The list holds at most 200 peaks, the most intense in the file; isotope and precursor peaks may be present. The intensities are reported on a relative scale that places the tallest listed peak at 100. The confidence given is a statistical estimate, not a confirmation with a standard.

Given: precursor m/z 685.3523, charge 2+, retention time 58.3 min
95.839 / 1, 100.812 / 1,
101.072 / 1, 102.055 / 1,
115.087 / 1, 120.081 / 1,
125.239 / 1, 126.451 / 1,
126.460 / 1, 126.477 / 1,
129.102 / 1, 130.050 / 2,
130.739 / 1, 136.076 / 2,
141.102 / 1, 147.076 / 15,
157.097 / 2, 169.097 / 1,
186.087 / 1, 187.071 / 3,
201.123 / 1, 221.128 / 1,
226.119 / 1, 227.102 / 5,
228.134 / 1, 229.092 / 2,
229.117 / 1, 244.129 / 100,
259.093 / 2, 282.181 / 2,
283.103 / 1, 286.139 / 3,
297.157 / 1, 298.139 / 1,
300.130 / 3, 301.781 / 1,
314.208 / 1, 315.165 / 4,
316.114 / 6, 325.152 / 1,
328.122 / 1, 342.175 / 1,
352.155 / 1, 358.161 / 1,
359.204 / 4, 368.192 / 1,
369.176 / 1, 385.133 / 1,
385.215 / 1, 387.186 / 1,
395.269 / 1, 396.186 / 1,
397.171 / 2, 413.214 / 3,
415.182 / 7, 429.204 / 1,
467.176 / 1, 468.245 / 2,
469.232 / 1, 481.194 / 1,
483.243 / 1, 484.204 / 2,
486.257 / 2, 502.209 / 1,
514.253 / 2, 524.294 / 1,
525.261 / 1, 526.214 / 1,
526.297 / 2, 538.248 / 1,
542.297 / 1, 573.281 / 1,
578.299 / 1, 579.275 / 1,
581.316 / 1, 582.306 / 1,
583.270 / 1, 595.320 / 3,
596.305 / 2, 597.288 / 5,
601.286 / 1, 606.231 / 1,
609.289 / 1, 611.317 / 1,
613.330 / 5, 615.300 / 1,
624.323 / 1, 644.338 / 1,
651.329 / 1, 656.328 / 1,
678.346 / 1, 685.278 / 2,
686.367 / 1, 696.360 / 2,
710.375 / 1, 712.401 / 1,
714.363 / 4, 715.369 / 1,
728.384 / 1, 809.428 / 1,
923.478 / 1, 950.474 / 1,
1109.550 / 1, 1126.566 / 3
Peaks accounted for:
  101.072 immonium Q
  102.055 immonium E
  129.102 a2+
  130.050 y1-NH3+
  141.102 internal AP-CO
  147.076 y1+
  157.097 b2+
  169.097 internal AP
  186.087 internal NA
  187.071 internal GE
  201.123 internal SI
  226.119 y2-H2O+
  227.102 y2-NH3+
  228.134 internal LN
  229.092 internal NN
  229.117 internal EV
  244.129 y2+
  259.093 internal EE
  286.139 b3+
  297.157 y3-H2O+
  298.139 y3-NH3+
  300.130 internal NNA
  314.208 internal SIL
  315.165 y3+
  316.114 internal GEE
  342.175 internal LNN
  358.161 internal EEV
  387.186 a4+
  397.171 b4-H2O+
  413.214 internal LNNA
  415.182 b4+
  429.204 y4+
  486.257 a5+
  514.253 b5+
  583.270 b6-H2O+
  601.286 b6+
  656.328 y6+
  686.367 a7+
  696.360 b7-H2O+
  714.363 b7+
  715.369 b7+ M+1
  923.478 b9-H2O+
  1109.550 b11-NH3+
  1126.566 b11+
Rank 1: VGEEVSILNNAPQ
Estimated confidence: confident
Modified residues: none; Error: +1.1 ppm; Matched intensity: 77%; Backbone bonds with an ion: 10 of 12; Source protein: Fe-S cluster assembly protein DRE2 (SMACR_05572, A0A8S8ZBV5); Protein positions: 308-320; Protein's organism: Sordaria macrospora; Observed mass: 1368.690 Da; Cleavage: one end was not made by the enzyme; Residues whose order the peaks leave open: V1-G2, L8-N9

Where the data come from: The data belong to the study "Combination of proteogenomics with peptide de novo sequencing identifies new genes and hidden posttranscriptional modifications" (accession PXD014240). In terms of species, the sample is from Sordaria macrospora. Sample conditions: strain: R19027 (wild type); genotype: wild type; genome: PRJNA391581; material: mycelium; time: 7 days; medium: BMM liquid medium; method: trypsin digestion, pH 8. Proteolysis: trypsin.